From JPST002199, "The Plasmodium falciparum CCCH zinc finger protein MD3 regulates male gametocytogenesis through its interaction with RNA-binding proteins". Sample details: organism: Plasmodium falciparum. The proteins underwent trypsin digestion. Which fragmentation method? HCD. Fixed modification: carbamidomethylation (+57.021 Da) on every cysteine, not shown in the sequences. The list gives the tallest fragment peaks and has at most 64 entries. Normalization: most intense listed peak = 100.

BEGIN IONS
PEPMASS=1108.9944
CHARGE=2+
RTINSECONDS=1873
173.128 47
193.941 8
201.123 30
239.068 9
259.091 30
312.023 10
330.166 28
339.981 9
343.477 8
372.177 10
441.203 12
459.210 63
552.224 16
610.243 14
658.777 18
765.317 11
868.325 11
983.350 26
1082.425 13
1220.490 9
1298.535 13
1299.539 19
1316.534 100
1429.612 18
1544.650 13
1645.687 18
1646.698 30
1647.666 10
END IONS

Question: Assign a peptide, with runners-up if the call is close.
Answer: SIEEITDLPHVDNSDNCMK
Conf.: 99%
Other possibilities: none in contention

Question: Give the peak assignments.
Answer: a(2) 173.128, b(2) 201.123, internal EE 259.091, b(3) 330.166, internal IEE 372.177, b(4)-H2O 441.203, b(4) 459.210, y(4) 552.224, y(10)++ 610.243, y(11)++ 658.777, y(7) 868.325, y(8) 983.350, y(9) 1082.425, y(11)-H2O 1298.535, y(11)-H2O 13C 1299.539, y(11) 1316.534, y(12) 1429.612, y(13) 1544.650, y(14) 1645.687, y(14) 13C 1646.698

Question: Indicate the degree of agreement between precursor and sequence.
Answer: Calculation gives m/z 1108.9936, hence an error of +0.8 ppm.

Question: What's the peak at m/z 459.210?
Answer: The peak at m/z 459.210 is assigned to b(4), which represents the first 4 residues (SIEE), charge 1+.

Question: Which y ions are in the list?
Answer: y4, y7, y8, y9, y10, y11, y12, y13 and y14.